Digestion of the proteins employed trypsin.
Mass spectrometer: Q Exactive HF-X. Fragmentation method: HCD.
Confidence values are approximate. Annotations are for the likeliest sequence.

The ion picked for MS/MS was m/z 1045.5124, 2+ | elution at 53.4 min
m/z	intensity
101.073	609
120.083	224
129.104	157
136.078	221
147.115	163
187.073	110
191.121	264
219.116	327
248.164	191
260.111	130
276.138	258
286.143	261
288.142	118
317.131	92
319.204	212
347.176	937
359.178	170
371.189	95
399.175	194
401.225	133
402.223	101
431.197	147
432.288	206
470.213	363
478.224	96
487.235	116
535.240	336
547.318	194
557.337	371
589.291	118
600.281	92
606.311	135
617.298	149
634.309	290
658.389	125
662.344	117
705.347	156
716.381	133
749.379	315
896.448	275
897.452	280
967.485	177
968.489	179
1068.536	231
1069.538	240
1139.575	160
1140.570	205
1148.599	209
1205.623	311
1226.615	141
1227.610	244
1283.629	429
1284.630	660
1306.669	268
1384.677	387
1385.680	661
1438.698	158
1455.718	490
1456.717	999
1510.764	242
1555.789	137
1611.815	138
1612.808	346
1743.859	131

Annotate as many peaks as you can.
m/z 147.115: y1
m/z 557.337: y5
m/z 658.389: y6
m/z 1148.599: y10
m/z 1205.623: y11
m/z 1306.669: y12
m/z 1510.764: y14
m/z 187.073: b2
m/z 286.143: b3
m/z 129.104: y1-H2O
m/z 431.197: b4-H2O
m/z 120.083: F immonium
m/z 136.078: Y immonium

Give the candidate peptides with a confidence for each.
EGVYMGFTGPTYETPAEIK (0.99)
Another precursor seems to contribute: AFQMGVATGSATAFSDDLATK, charge 2, m/z 1045.00; its peaks: b2 219.116, y2 248.164, y3 319.204, b3 347.176, y4 432.288, b5 535.240, y5 547.318, b6 634.309, y6 662.344, b7 705.347, y7 749.379, y8 896.448, y9 967.485, y10 1068.536, y11 1139.575, y12 1226.615, y13 1283.629, y14 1384.677, y15 1455.718, y17 1611.815